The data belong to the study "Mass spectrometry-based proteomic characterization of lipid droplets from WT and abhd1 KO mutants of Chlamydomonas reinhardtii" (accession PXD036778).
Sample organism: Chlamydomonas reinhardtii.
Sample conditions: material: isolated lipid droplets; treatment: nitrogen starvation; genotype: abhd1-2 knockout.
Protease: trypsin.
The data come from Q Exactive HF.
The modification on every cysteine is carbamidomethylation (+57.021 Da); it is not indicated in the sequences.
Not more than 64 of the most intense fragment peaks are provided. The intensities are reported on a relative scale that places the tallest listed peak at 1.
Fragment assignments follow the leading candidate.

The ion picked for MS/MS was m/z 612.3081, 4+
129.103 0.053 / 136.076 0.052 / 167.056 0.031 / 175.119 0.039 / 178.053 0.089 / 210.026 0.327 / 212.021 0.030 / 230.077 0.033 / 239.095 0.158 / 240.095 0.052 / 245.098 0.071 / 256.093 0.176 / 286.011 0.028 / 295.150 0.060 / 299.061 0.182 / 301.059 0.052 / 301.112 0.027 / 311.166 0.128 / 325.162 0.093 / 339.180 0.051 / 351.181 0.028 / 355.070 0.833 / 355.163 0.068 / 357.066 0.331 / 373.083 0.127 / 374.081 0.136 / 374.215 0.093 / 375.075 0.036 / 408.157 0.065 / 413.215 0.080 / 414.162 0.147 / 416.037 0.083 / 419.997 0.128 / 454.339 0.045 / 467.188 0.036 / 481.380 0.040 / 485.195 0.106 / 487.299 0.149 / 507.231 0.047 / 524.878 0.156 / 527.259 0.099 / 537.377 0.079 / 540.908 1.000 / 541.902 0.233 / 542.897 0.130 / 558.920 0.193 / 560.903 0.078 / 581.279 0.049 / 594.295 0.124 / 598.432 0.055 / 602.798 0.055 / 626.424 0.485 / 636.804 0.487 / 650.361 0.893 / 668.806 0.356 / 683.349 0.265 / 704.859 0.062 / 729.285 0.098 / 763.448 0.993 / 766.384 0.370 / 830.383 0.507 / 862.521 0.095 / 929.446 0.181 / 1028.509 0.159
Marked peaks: [(830.383, "y7"), (636.804, "y11-CH4SO(2+)"), (626.424, "b6"), (766.384, "y7-CH4SO"), (668.806, "y11(2+)"), (683.349, "y6"), (929.446, "y8"), (527.259, "y4"), (413.215, "y3"), (537.377, "b5-H2O"), (598.432, "a6"), (129.103, "y1-H2O"), (136.076, "immonium Y"), (454.339, "b4")]
Top hit: KVIITAPSNDAPM[Oxidation]YVM[Oxidation]GVNHEK, probability 90%
Molecular formula: C106H172N28O34S2
Precursor error: +0.0 ppm
Bond coverage: 8 of 21
Neutral mass: 2445.203 Da
Residues the ladder does not order: K1-I4, T5-A6, P7-A11, P12-Y14, G17-V18, H20-K22